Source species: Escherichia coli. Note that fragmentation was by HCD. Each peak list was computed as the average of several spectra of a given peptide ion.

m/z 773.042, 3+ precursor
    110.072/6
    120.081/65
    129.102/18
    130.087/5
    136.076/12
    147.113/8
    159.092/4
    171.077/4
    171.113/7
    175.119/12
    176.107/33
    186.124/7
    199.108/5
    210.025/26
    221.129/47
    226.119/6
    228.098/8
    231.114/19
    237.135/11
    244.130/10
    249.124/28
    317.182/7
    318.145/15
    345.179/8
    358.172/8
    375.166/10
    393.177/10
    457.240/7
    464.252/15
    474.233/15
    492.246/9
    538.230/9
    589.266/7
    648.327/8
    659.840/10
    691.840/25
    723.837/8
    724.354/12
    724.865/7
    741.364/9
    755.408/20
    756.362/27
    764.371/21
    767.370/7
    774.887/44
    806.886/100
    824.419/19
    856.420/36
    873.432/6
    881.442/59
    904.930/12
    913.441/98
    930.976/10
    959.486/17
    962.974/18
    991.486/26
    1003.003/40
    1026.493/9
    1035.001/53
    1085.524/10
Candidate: FTSGVNVTESPIIYRDESM[Oxidation]R
Certainty: 0.99
Elemental formula: C99H157N27O35S
Theoretical neutral mass: 2316.1056 Da
Residues the ladder does not order: F1-T2, P11-D16, E17-M19
Annotation:
- y1 +R, 175.12
- y4 +ESM[Oxidation], 538.23
- y10++, 648.33
- y11++ +S, 691.84
- y12++ +E, 756.36
- y13++ +T, 806.89
- y14++ +V, 856.42
- y15++ +N, 913.44
- y16++ +V, 962.97
- y17++ +G, 991.49
- y18++ +S, 1035.00
- b2 +FT, 249.12
- b4 +SG, 393.18
- b5 +V, 492.25
- y11-CH4SO++, 659.84
- y12-CH4SO++, 724.35
- y13-CH4SO++, 774.89
- y15-NH3++, 904.93
- y16-CH4SO++, 930.98
- y17-CH4SO++, 959.49
- y18-CH4SO++, 1003.00
- y18-NH3++, 1026.49
- b2-H2O, 231.11
- b3-H2O, 318.15
- b4-H2O, 375.17
- b5-H2O, 474.23
- b6-NH3, 589.27
- b15-NH3++, 824.42
- b16-H2O++, 881.44
- a2, 221.13
- a5, 464.25
- p-NH3+++, 767.37
- int(SGV-H2O), 226.12
- int(SGV), 244.13
- int(TSGV), 345.18
- int(SGVN), 358.17
- immonium F, 120.08
- immonium Y, 136.08
- y12-CH4SO++ M+1, 724.87